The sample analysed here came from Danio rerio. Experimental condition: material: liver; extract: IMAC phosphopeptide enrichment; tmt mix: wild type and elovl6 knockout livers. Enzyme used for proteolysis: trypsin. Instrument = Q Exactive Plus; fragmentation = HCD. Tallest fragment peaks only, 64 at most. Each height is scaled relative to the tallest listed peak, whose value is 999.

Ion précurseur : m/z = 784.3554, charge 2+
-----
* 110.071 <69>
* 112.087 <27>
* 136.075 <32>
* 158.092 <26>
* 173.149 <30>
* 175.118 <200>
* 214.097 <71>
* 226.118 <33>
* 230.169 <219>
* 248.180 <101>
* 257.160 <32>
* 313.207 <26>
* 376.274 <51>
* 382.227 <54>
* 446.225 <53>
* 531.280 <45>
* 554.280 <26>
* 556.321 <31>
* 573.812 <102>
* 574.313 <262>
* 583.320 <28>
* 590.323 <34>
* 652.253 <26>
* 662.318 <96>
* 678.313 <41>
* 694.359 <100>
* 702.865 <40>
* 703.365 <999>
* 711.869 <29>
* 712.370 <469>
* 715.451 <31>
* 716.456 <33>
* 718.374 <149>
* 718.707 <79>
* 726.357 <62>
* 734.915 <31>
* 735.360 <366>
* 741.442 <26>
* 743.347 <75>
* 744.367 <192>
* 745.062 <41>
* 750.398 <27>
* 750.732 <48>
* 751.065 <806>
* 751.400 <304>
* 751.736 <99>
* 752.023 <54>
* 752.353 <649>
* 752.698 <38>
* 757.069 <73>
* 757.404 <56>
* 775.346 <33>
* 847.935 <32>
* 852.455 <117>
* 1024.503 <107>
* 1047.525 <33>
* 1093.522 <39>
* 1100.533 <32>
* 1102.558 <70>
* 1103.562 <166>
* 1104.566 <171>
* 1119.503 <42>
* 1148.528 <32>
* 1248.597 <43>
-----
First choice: (+229.16)-M(+15.99)S(+79.97)GDYVSSAAVR
Probability: 0.90
Chemical formula: C59[13C]4H104N16[15N]O25PS
Theoretical neutral mass: 1566.6952 Da
Precursor error: +0.7 ppm
Explained intensity: 26%
Bond coverage: 4 of 11
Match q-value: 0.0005
Precursor neutral mass: 1566.696 Da
Fragment ions: 175.118 y1; 590.323 y6; 852.455 y8; 1024.503 y10; 158.092 y1-17; 257.160 y2-17; 1093.522 y11-98; 446.225 b2-98; 652.253 b4-64; 735.360 p-98^2; 752.353 p-64^2; 775.346 p-18^2; 112.087 Imm-R-17; 136.075 Imm-Y; 230.169 intact tag